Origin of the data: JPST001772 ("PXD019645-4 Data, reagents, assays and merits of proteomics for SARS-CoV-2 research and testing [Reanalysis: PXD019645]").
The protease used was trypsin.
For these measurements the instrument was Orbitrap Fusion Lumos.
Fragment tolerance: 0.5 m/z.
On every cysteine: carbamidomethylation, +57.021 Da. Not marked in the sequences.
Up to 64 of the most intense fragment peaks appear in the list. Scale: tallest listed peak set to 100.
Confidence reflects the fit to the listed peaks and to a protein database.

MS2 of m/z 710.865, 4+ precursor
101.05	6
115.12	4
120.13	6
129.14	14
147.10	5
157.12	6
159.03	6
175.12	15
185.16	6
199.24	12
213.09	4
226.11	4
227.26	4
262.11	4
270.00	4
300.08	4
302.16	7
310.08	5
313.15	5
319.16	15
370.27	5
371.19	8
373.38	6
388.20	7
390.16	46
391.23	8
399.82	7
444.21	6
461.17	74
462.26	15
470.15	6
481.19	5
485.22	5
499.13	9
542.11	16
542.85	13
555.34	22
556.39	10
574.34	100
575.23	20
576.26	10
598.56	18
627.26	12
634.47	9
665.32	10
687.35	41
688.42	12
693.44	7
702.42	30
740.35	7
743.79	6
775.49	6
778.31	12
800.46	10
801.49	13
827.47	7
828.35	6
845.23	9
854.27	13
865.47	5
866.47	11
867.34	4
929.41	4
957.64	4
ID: DKAEHCINDIAFKPDGTQLILAAGSR
Confidence: 98%
Could also be: none
Modified residues: only the fixed ones
Molecular formula: C122H198N36O40S
Theoretical neutral mass: 2839.4287 Da
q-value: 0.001
Residues the ladder does not order: D1-K2, A3-C6, N8-D9, I10-A11, F12-Q18
Peak labels: 175.12 = y1, 262.11 = y2, 319.16 = y3, 390.16 = y4, 461.17 = y5, 574.34 = y6, 687.35 = y7, 800.46 = y8, 866.47 = y24^3, 371.19 = b6^2, 854.27 = b7, 542.11 = b9^2, 634.47 = b11^2, 157.12 = y1-H2O, 302.16 = y3-NH3, 226.11 = b2-H2O, 120.13 = imm F, 391.23 = y4 M+1, 462.26 = y5 M+1, 575.23 = y6 M+1, 688.42 = y7 M+1